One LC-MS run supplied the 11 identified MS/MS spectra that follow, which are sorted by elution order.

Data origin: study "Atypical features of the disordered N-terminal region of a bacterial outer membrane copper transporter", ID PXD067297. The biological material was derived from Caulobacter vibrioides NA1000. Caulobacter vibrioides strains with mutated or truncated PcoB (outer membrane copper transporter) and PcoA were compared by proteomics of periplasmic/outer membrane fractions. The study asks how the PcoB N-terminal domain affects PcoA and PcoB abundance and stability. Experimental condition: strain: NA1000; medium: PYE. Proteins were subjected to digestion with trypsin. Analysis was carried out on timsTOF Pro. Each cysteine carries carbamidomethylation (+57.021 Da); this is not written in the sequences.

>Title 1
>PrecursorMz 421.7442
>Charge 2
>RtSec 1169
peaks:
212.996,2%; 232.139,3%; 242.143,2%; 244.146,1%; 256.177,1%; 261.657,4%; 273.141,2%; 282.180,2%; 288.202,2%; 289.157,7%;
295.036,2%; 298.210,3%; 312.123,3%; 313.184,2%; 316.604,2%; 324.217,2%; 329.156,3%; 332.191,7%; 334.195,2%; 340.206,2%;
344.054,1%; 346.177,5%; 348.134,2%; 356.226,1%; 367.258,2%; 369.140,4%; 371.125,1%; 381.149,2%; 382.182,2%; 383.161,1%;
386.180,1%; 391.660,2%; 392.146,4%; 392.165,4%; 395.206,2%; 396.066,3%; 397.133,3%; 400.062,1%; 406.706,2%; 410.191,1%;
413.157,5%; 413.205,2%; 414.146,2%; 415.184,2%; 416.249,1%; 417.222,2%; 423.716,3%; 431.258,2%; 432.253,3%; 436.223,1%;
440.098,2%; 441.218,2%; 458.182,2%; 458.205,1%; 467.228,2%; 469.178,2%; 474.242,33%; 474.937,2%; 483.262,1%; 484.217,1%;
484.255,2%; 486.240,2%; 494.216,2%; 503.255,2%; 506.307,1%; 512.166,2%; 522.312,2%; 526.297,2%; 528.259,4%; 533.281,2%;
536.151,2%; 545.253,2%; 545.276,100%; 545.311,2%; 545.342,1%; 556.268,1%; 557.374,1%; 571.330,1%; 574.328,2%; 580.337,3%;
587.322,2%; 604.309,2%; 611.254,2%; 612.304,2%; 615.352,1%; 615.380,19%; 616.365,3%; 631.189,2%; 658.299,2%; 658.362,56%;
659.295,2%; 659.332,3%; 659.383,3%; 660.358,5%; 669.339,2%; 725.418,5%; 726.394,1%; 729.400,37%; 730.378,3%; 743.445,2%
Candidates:
- IAIAGANGR 99%
Mass error: -3.7 ppm
Assignments:
545.28,y6
658.36,y7
729.40,y8
474.24,y5
346.18,y3
528.26,y6-17
298.21,b3
232.14,y2
329.16,y3-17
273.14,y6^2
313.18,int(AIAG)
417.22,y4

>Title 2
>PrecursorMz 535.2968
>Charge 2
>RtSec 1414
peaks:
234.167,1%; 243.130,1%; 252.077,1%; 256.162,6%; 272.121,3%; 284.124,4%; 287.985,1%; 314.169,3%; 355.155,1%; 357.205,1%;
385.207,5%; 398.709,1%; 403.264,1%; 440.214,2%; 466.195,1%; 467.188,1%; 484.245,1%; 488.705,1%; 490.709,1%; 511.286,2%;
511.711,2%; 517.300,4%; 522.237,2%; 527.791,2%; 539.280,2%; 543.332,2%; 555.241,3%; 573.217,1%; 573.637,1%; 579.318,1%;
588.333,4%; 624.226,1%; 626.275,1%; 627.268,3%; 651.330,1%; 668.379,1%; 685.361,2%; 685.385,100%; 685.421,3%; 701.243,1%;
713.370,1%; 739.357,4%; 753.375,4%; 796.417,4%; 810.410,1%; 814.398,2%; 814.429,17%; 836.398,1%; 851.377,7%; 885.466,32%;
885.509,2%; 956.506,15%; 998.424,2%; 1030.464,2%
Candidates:
- LAAEPADAALK 99%
Mass error: -2.3 ppm
Assignments:
685.39,y7
885.47,y9
814.43,y8
956.51,y10
256.16,b3
385.21,b4
739.36,b8
588.33,y6
517.30,y5
284.12,int(PAD)
796.42,y8-18
272.12,int(AAE)
539.28,int(PADAAL)
398.71,y8-18^2
810.41,b9

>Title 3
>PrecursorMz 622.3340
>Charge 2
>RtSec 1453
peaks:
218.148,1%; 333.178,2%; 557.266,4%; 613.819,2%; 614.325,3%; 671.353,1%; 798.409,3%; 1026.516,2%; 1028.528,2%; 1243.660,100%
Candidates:
- REGVDLQIDAK 90%
Mass error: -2.7 ppm
Assignments:
1243.66,precursor
557.27,b5
798.41,b7
614.33,precursor-17^2+i
613.82,precursor-17^2
1026.52,b9
333.18,y3
218.15,y2

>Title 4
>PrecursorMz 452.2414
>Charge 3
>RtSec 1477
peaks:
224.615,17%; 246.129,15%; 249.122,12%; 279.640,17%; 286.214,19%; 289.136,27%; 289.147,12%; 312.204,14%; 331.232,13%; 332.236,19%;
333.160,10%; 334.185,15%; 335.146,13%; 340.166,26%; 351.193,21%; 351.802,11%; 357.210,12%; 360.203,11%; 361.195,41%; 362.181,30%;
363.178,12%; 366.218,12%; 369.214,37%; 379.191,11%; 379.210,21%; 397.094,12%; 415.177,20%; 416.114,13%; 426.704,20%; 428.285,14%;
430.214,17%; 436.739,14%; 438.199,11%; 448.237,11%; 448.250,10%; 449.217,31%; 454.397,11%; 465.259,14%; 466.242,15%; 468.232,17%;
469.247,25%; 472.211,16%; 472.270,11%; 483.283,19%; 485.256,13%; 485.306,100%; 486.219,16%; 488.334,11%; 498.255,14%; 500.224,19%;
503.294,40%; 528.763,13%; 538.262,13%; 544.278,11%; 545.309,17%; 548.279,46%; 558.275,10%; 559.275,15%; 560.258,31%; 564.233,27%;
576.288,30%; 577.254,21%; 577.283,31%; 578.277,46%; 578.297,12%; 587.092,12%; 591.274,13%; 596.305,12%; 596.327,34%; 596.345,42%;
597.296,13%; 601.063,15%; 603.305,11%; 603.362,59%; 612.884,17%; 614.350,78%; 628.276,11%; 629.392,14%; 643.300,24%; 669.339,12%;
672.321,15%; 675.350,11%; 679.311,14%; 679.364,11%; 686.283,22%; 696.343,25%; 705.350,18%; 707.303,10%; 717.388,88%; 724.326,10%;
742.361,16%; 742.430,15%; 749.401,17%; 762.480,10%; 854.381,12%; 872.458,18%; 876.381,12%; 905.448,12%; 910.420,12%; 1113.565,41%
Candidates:
- QIHSQFEGPLAK 99%
Mass error: -1.3 ppm
Assignments:
485.31,y5
614.35,y6
548.28,y10-18^2
596.35,y6-18
1113.57,y10
361.20,b3-18
449.22,b4-17
362.18,b3-17
576.29,b5-18
289.14,b5-17^2
379.21,b3
426.70,b7-18^2
500.22,int(HSQF)
872.46,y8-17
224.62,b4-18^2
466.24,b4
428.29,y4
331.23,y3

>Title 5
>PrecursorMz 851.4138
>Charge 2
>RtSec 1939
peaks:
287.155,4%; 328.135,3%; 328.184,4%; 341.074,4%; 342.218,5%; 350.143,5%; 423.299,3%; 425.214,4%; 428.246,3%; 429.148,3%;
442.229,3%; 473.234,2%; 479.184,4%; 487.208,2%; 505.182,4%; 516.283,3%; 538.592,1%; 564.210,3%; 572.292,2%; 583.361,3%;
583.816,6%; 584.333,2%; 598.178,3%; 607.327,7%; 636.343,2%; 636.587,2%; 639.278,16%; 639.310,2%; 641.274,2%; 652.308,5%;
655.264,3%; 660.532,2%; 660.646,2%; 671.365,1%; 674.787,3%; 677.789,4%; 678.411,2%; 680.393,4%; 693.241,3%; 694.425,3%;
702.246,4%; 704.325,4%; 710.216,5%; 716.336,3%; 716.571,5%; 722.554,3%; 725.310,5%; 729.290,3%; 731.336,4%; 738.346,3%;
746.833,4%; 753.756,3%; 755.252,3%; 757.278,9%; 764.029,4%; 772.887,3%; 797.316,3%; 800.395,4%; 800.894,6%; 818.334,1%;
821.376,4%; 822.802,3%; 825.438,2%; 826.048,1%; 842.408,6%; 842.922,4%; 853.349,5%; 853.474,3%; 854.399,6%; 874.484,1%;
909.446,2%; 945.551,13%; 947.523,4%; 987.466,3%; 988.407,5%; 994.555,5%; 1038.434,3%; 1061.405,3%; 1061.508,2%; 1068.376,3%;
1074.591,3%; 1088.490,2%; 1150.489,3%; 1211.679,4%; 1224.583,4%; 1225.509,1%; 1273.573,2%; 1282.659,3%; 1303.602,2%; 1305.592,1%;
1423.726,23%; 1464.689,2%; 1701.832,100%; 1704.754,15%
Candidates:
- YDPDHEPLVYLQGR 90%
Mass error: -1.6 ppm
Assignments:
1423.73,y12
945.55,y8
757.28,b6
842.41,precursor-18^2
1074.59,y9
636.34,y5

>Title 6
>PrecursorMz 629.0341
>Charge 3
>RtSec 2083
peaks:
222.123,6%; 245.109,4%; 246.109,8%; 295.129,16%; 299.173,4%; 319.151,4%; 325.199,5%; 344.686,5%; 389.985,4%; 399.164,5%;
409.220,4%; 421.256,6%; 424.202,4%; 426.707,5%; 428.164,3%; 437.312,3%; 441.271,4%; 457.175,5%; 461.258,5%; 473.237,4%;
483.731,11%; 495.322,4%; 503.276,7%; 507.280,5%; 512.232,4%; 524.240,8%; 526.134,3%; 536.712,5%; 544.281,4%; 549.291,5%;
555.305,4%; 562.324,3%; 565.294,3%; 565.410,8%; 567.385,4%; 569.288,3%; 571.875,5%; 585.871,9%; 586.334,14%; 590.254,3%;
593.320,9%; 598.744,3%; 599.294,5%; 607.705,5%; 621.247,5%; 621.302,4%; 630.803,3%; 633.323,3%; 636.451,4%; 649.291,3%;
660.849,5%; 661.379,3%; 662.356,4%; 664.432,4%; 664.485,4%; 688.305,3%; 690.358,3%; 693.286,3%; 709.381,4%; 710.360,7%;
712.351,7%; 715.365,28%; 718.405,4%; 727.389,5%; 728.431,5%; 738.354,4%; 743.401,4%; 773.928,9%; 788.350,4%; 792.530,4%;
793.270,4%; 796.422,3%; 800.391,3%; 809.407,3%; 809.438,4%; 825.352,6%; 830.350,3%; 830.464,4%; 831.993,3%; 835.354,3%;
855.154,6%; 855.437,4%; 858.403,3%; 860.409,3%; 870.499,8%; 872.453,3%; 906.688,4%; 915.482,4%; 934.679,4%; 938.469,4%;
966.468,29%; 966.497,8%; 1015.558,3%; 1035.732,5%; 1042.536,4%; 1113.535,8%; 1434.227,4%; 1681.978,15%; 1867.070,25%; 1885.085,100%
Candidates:
- KPLLLVQAGIHPGEIDGK 90%
Mass error: -1.5 ppm
Assignments:
1885.09,precursor
715.37,y7
1681.98,b16
586.33,y17^3
773.93,y15^2
585.87,b11^2
870.50,y17-17^2
565.41,b5
426.71,y8^2
660.85,y13^2
792.53,b7
664.49,b6
830.46,y16^2

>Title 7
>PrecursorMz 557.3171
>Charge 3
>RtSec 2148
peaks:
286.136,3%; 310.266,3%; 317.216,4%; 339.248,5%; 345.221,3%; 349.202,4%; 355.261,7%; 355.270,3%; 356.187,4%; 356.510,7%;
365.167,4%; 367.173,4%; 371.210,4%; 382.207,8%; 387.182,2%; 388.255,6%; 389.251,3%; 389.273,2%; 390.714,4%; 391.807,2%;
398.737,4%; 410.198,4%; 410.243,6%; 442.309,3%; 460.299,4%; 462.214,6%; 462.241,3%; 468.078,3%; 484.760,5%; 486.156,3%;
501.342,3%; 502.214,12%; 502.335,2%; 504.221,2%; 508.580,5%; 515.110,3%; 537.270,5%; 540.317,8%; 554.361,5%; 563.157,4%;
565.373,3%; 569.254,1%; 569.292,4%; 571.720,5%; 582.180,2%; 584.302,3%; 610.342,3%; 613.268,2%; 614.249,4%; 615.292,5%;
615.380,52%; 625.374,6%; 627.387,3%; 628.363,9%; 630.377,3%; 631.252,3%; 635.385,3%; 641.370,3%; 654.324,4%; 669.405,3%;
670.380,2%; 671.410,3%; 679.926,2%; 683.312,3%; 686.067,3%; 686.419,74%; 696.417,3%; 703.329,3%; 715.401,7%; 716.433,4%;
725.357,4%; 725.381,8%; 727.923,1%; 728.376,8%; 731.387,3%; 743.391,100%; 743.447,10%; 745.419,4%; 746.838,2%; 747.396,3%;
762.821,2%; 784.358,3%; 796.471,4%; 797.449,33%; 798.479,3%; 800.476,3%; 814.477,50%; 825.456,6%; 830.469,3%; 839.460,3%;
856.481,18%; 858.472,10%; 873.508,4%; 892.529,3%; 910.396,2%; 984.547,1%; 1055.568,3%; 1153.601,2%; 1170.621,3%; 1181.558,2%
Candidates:
- KLLSDADIQANIAGIK 99%
Mass error: -6.9 ppm
Assignments:
743.39,b7
686.42,y7
615.38,y6
814.48,y8
797.45,y8-17
856.48,b8
628.36,b6
725.38,b7-18
715.40,a7
388.26,y4
317.22,y3
839.46,b8-17
501.34,y5
442.31,b4
669.41,y7-17
355.27,b3
1055.57,b10
984.55,b9

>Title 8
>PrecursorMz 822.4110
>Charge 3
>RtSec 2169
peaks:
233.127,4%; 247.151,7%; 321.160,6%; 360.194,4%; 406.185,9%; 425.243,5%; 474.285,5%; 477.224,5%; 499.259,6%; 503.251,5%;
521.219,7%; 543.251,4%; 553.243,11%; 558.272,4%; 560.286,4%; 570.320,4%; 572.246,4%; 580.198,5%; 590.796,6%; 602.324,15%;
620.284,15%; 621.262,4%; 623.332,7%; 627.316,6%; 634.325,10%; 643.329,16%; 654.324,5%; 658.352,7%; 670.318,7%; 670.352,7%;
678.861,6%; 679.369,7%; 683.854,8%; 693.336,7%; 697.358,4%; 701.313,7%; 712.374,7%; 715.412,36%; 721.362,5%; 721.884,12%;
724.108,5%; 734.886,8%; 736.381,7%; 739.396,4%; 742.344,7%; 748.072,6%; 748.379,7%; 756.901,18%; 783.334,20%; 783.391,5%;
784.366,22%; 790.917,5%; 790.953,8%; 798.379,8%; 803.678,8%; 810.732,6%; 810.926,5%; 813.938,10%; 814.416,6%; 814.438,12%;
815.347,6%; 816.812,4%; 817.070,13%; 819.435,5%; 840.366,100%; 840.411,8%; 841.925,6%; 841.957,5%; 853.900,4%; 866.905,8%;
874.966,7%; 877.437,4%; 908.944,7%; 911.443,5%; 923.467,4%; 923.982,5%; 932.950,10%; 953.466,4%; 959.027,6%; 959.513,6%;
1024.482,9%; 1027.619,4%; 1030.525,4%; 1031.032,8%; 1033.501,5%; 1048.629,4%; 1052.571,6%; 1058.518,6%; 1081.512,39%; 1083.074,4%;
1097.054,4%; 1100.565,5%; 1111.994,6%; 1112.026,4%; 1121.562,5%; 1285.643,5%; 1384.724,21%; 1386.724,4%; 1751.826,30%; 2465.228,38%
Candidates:
- GGKPYVIPGGGSNTVGALGYVDCAR 99%
Mass error: -2.3 ppm
Assignments:
840.37,y7
1081.51,y10
2465.23,precursor
715.41,b7
1384.72,b15
783.33,y6
756.90,b17^2
643.33,b14^2
620.28,y5
602.32,b6
634.33,b14-18^2
406.19,y3
1024.48,y9
1031.03,b22^2+i
866.91,y18-18^2
683.85,b15-18^2
712.37,b16-18^2
748.38,b17-17^2
521.22,y4
590.80,y11^2
1052.57,b12-18
503.25,b5
721.36,b16^2
841.96,b19^2
1285.64,b14
477.22,y8^2
953.47,y8
360.19,int(PYV)
1030.53,b22^2
1112.03,y22^2
923.47,b20^2

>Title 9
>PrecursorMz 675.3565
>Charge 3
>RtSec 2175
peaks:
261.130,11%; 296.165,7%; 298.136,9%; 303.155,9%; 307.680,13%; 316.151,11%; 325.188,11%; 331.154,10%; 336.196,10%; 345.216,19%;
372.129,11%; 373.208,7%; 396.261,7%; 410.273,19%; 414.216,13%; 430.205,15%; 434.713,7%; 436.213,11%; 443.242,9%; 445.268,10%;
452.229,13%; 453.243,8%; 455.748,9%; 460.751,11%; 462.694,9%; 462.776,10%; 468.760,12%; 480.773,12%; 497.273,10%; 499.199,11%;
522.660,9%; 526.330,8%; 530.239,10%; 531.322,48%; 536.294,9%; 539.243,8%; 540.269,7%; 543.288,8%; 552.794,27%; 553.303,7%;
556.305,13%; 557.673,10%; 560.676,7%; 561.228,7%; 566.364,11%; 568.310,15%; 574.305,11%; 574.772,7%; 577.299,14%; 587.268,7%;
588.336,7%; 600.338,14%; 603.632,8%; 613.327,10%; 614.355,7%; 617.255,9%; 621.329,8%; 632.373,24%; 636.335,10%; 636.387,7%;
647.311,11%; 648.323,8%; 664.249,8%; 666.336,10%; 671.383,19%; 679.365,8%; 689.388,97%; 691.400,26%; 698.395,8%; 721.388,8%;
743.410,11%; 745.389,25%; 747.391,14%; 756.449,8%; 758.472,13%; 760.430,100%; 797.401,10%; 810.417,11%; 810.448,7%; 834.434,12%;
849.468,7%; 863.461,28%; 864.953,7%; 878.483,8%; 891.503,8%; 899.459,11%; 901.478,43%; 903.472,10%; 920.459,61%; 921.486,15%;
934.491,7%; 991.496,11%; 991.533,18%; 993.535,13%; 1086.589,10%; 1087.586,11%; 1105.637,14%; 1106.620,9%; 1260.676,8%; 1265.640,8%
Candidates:
- [Gln->pyro-Glu]-QALADGKPVAGICAGTTALAR 99%
Mass error: -2.2 ppm
Assignments:
760.43,y8
689.39,y7
920.46,y9
531.32,y5
863.46,b9
632.37,y6
671.38,y7-18
991.53,b11
921.49,y19^2
307.68,y6-18^2
325.19,int(PVAG)
1087.59,b12-17
743.41,y15^2
336.20,y7-18^2
1086.59,b12-18
1260.68,y13
539.24,b6
679.37,y14^2
396.26,int(KPVA)
296.17,b3
614.36,y6-18
864.95,y18^2
934.49,b10

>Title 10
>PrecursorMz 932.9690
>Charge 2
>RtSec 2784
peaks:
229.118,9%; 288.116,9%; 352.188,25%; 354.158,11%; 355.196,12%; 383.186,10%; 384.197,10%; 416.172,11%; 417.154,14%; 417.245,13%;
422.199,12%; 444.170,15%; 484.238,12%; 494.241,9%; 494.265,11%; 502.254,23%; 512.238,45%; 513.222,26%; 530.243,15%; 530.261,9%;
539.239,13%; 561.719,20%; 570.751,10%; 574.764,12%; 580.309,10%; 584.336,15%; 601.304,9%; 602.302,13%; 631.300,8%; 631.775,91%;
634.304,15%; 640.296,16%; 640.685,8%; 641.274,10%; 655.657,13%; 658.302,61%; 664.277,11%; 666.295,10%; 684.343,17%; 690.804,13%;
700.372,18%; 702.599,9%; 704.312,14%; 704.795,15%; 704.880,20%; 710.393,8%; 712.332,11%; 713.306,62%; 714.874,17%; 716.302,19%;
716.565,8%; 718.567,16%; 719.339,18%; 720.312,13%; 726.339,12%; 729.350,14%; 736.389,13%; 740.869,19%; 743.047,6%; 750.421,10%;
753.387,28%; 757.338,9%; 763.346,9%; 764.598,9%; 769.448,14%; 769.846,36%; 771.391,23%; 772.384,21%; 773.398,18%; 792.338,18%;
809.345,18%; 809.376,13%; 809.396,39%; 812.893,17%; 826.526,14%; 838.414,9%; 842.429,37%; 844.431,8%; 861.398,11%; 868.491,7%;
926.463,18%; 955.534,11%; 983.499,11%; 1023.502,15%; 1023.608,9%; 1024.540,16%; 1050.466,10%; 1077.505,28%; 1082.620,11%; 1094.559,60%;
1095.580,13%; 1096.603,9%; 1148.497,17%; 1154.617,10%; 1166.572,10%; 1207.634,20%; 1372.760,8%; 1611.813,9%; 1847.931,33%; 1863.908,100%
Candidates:
- ELSAEQIATLNDYLER 90%
Mass error: +1.1 ppm
Assignments:
658.30,b6
1094.56,y9
512.24,b5-18
842.43,b8
753.39,b7-18
1077.51,y9-17
771.39,b7
502.25,a5
1207.63,y10
792.34,y6-17
926.46,b9-17
640.30,b6-18
530.24,b5
1023.50,y8
417.25,y3
809.38,y6
580.31,y4
383.19,b4-18
641.27,b6-17
288.12,int(SAE)

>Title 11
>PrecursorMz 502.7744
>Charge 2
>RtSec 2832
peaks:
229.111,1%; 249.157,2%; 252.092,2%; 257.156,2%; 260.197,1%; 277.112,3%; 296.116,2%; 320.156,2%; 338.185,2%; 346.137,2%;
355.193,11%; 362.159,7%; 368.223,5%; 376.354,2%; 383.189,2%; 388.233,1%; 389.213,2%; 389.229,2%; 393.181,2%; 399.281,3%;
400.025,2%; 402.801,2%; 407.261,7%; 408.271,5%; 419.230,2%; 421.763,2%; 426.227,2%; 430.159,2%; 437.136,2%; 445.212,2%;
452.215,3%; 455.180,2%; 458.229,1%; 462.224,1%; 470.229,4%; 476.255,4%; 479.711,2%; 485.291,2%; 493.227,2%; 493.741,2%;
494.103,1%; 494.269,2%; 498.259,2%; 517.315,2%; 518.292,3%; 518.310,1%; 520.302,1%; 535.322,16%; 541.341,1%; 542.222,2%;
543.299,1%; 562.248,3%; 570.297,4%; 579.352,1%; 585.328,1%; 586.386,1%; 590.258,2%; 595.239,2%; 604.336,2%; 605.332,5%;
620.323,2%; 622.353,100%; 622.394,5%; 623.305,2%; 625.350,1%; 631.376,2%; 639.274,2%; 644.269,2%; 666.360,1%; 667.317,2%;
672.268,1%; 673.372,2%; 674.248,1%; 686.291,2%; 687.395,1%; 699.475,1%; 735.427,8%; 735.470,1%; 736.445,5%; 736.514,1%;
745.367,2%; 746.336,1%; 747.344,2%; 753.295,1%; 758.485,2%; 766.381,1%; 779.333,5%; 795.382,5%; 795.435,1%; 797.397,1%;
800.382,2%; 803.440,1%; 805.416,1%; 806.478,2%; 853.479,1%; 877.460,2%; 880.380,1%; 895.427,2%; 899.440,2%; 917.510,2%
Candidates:
- [Gln->pyro-Glu]-QSAISQFLK 99%
Mass error: +0.4 ppm
Assignments:
622.35,y5
535.32,y4
735.43,y6
407.26,y3
605.33,y5-17
368.22,y6^2
470.23,b5
452.22,b5-18
518.29,y4-17
517.32,y4-18
604.34,y5-18
806.48,y7
383.19,b4
494.27,precursor-17^2
260.20,y2